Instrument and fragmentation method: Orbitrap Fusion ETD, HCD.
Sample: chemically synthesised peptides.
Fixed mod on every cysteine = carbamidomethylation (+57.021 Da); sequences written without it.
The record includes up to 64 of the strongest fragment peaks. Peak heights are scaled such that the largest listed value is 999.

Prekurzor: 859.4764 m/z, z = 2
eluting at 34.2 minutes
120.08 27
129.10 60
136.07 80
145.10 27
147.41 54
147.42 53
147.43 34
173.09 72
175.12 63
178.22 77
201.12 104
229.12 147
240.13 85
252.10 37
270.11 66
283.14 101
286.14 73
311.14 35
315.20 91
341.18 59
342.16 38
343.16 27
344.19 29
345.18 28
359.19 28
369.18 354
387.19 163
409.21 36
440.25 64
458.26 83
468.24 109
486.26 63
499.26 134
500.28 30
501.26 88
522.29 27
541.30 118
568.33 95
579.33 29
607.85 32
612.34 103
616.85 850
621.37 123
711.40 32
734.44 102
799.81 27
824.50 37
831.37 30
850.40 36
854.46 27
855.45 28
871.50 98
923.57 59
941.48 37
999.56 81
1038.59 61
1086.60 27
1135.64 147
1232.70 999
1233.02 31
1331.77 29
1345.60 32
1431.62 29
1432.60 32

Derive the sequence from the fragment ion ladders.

The uncharged mass of the precursor at m/z 859.4764 (2+) is 1716.938 Da.

y ions read from the C-terminal end; the starting point is water plus a proton (19.018):
y? 499.26: +480.24 = a gap (residues unknown)
y? 612.34: +113.08 = L/I
y? 711.40: +99.06 = V
y? 824.50: +113.10 = L/I
y? 923.57: +99.07 = V
y? 1038.59: +115.02 = D
y? 1135.64: +97.05 = P
y? 1232.70: +97.06 = P
y? 1331.77: +99.07 = V
What is left from the last y ion to MH+: 386.18 = a gap (residues unknown)

b-ion series, N-terminus onward, starting at 1.007 (a proton):
b2 229.12: +228.11 = possibly D + L/I, or E + V, or M + P (order not shown)
b3 286.14: +57.02 = G
b4 387.19: +101.05 = T
b5 486.26: +99.07 = V

Together the steps give <228.11>GTVPPDVLVL<480.24>, with each open stretch written as its mass. L = Leu or Ile.

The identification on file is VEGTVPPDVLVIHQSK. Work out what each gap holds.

228.11 = VE (calculated 228.111)
480.24 = HQSK (calculated 480.244)
Whole peptide: calculated 1716.941 Da, measured 1716.938.

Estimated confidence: high
Ion assignments: 499.26 (y4) | 612.34 (y5) | 711.40 (y6) | 824.50 (y7) | 923.57 (y8) | 1038.59 (y9) | 1135.64 (y10) | 568.33 (y10^2+) | 1232.70 (y11) | 616.85 (y11^2+) | 1331.77 (y12) | 229.12 (b2) | 286.14 (b3) | 387.19 (b4) | 486.26 (b5) | 129.10 (y1-H2O) | 344.19 (y3-H2O) | 345.18 (y3-NH3) | 607.85 (y11-H2O^2+) | 369.18 (b4-H2O) | 468.24 (b5-H2O) | 201.12 (a2) | 359.19 (a4) | 458.26 (a5) | 409.21 (internal-VPPD) | 522.29 (internal-PPDVL) | 621.37 (internal-PPDVLV)